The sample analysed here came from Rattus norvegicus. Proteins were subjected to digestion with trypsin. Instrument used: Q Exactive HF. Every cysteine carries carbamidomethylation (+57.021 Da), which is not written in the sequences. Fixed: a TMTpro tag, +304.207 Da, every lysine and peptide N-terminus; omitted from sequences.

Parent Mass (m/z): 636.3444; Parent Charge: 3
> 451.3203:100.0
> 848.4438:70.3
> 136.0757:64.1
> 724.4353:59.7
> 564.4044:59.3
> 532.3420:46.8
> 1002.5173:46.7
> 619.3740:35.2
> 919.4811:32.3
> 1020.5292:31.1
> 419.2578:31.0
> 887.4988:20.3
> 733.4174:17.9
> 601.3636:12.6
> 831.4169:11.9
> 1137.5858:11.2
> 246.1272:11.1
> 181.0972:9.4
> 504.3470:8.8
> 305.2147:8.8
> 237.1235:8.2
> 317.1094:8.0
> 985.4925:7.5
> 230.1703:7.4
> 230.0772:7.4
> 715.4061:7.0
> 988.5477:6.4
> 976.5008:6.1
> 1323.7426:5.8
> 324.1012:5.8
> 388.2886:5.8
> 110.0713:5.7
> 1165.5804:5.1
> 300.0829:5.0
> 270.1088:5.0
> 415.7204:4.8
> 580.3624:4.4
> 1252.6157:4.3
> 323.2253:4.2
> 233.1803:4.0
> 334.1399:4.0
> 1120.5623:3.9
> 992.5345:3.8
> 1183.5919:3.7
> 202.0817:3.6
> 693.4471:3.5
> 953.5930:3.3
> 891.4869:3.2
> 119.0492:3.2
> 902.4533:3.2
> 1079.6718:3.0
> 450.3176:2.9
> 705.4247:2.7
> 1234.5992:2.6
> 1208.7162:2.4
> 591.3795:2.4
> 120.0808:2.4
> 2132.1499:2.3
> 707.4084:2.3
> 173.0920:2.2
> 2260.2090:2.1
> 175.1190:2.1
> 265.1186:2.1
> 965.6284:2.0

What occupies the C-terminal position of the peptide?
Lysine, K.

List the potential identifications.
  NISNDATYCIK 99%

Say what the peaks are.
136.0757,immonium Y
173.0920,int(AT)
202.0817,int(SN)
230.0772,int(ND)
237.1235,int(TY-CO)
265.1186,int(TY)
305.2147,tag ion
317.1094,int(SND)
324.1012,int(YC)
419.2578,b(1)+
451.3203,y(1)+
504.3470,a(2)+
532.3420,b(2)+
564.4044,y(2)+
591.3795,a(3)+
601.3636,b(3)-H2O+
619.3740,b(3)+
705.4247,a(4)+
707.4084,y(3)-NH3+
715.4061,b(4)-H2O+
724.4353,y(3)+
733.4174,b(4)+
831.4169,b(5)-NH3+
848.4438,b(5)+
887.4988,y(4)+
891.4869,a(6)+
902.4533,b(6)-NH3+
919.4811,b(6)+
988.5477,y(5)+
992.5345,a(7)+
1002.5173,b(7)-H2O+
1020.5292,b(7)+
1165.5804,b(8)-H2O+
1183.5919,b(8)+

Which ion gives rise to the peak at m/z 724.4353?
The signal at m/z 724.4353 is annotated y(3)+: the last 3 residues (CIK), charge 1+.